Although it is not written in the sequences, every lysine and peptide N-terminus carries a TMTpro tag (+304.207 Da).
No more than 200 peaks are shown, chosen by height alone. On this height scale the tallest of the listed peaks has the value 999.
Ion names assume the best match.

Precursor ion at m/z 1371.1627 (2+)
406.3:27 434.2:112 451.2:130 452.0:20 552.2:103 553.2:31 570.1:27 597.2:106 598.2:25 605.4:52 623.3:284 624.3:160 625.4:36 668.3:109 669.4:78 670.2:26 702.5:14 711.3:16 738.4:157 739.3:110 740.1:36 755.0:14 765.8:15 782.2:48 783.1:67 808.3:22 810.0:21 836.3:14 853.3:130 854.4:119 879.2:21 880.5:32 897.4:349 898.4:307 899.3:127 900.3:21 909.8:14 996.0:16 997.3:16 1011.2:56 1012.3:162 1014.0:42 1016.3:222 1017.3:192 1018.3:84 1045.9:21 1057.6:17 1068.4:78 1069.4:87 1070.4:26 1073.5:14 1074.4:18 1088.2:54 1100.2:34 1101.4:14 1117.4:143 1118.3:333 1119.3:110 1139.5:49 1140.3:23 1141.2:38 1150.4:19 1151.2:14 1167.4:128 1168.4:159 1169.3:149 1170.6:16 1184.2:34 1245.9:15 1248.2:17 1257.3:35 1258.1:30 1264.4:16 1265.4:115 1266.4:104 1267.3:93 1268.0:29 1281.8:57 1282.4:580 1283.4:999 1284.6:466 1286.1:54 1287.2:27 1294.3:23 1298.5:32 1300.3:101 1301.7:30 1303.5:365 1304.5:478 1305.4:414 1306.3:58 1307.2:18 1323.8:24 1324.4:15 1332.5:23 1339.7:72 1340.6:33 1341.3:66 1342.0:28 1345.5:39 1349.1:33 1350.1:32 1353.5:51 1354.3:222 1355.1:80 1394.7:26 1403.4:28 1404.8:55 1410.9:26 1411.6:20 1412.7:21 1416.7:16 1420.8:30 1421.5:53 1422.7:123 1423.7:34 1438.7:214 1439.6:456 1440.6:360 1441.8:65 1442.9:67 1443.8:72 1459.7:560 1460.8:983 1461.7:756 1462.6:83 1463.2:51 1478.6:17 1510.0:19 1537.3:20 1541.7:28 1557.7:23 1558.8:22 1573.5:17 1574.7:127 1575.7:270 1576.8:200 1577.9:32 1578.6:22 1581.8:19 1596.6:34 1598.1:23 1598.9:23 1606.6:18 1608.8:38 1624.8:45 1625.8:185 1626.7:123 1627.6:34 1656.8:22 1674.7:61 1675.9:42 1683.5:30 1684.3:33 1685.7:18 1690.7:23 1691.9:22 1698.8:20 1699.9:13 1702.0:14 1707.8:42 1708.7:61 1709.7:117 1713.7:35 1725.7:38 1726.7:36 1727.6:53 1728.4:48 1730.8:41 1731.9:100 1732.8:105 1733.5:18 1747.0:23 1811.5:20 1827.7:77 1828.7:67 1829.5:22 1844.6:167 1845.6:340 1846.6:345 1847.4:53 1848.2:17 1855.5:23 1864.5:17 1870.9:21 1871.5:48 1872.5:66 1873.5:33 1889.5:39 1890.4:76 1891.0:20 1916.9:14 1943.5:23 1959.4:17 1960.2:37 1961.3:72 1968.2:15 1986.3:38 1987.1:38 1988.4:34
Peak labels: 451.2 y1 +K, 552.2 y2 +T, 623.3 y3 +A, 738.4 y4 +D, 853.3 y5 +D, 1016.3 y6 +Y, 1117.4 y7 +T, 1303.5 y8 +W, 1459.7 y10 +GV, 1574.7 y11 +D, 1730.8 y13 +GV, 1844.6 y14 +N, 434.2 b1 +Q[+0.9840], 597.2 b2 +Y, 668.3 b3 +A, 782.2 b4 +N, 897.4 b5 +D, 1068.4 b7 +NG, 1167.4 b8 +V, 1282.4 b9 +D, 1438.7 b11 +GV, 1624.8 b12 +W, 1725.7 b13 +T, 605.4 y3-H2O, 1557.7 y11-NH3, 1656.8 y12-NH3, 879.2 b5-H2O, 1265.4 b9-NH3, 1421.5 b11-NH3, 1707.8 b13-H2O, 1708.7 b13-NH3, 1870.9 b14-H2O, 1139.5 a8, 452.0 y1+i, 553.2 y2+i, 598.2 b2+i, 1266.4 b9-NH3+i, 1558.8 y11-NH3+i, 1726.7 b13+i
Likeliest peptide: Q[+0.9840]YANDNGVDGVWTYDDATK
Assignment confidence: 0.95
Modified residues: deamidation on Q1
Formula: C108[13C]14H179N25[15N]4O42
Intensity explained: 27%
Bonds covered: 17 of 18

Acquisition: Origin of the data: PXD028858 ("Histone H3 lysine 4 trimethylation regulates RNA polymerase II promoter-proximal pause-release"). Species: Mus musculus. Recorded for this sample: strain: E14 embryonic stem cells, DPY30-mAID; material: cells; extract: immunoprecipitate; mixed conditions: vehicle (DMSO) 0 h and auxin 8 h; anti-RNA polymerase II and IgG control pull-downs. The proteins underwent trypsin digestion. Spectra were acquired by CID fragmentation; the instrument was Orbitrap Fusion Lumos. Fragments were measured at unit resolution, so match them within 0.5 m/z.